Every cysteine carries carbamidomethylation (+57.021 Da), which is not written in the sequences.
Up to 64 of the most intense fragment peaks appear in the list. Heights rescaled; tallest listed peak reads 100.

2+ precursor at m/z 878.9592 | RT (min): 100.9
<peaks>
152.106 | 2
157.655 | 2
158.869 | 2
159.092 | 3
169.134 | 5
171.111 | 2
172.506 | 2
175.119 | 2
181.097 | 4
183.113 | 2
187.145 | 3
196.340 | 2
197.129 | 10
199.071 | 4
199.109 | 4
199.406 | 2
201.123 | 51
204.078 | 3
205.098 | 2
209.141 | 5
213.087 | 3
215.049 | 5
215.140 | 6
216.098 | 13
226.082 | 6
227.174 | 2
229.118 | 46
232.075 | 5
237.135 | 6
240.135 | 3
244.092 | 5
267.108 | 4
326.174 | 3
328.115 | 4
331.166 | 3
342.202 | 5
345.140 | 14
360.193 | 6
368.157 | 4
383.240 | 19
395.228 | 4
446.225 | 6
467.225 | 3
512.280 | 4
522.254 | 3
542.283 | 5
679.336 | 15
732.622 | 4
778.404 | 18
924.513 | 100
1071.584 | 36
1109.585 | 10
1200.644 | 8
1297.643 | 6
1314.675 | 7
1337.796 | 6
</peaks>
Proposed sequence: DLLTNEFPTLTEHVK, probability 0.99
Molecular formula: C79H125N19O26; Mass error: -0.3 ppm; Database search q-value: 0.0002
Marked peaks: 383.240 [y3]; 512.280 [y4]; 924.513 [y8]; 1071.584 [y9]; 1314.675 [y11]; 229.118 [b2]; 342.202 [b3]; 1297.643 [y11-NH3]; 201.123 [a2]; 171.111 [int. PT-CO]; 181.097 [int. PT-H2O]; 187.145 [int. LT-CO]; 197.129 [int. LT-H2O]; 199.109 [int. PT]; 209.141 [int. HV-CO]; 215.140 [int. LT]; 216.098 [int. TN]; 226.082 [int. NE-H2O]; 227.174 [int. LL]; 237.135 [int. HV]; 244.092 [int. NE]; 267.108 [int. EH]; 345.140 [int. TNE]; 368.157 [int. TEH]; 467.225 [int. TEHV]; 542.283 [int. PTLTE]; 679.336 [int. PTLTEH]

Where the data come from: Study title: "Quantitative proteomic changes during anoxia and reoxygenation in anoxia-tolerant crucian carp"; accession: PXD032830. Recorded for this sample: organism: Carassius carassius. Proteins were cut into peptides with trypsin. Note that the instrument was Q Exactive.